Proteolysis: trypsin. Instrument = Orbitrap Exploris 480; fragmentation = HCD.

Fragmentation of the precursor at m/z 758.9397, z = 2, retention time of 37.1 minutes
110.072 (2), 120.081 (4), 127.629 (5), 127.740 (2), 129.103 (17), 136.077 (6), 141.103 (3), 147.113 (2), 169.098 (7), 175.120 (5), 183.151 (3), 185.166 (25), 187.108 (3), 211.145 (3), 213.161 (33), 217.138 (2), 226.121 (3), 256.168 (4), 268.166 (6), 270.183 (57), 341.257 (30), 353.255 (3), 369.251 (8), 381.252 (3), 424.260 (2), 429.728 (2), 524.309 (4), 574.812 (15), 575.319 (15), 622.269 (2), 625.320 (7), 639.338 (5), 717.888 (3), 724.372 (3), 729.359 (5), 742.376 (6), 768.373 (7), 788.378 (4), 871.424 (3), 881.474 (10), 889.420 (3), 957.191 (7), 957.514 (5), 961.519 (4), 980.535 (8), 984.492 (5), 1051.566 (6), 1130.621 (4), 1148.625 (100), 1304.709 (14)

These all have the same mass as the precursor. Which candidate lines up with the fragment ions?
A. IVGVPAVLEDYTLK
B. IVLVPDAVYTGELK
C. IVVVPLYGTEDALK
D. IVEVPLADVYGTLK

Candidate A. b and y ions matched: 13 for A, 3 for B, 3 for C and 3 for D.

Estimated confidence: 99%
Peaks accounted for: {"y(1)-H2O": 129.103, "immonium Y": 136.077, "internal PA-CO": 141.103, "y(1)": 147.113, "internal PA": 169.098, "a(2)": 185.166, "b(2)": 213.161, "internal VGV": 256.168, "internal VPA": 268.166, "b(3)": 270.183, "a(4)": 341.257, "b(4)": 369.251, "internal PAVL": 381.252, "y(4)": 524.309, "y(10) 2+": 574.812, "y(10) 2+ 13C": 575.319, "internal PAVLED": 625.320, "y(5)": 639.338, "y(6)": 768.373, "y(7)": 881.474, "y(8)": 980.535, "y(9)": 1051.566, "y(10)-H2O": 1130.621, "y(10)": 1148.625, "y(12)": 1304.709}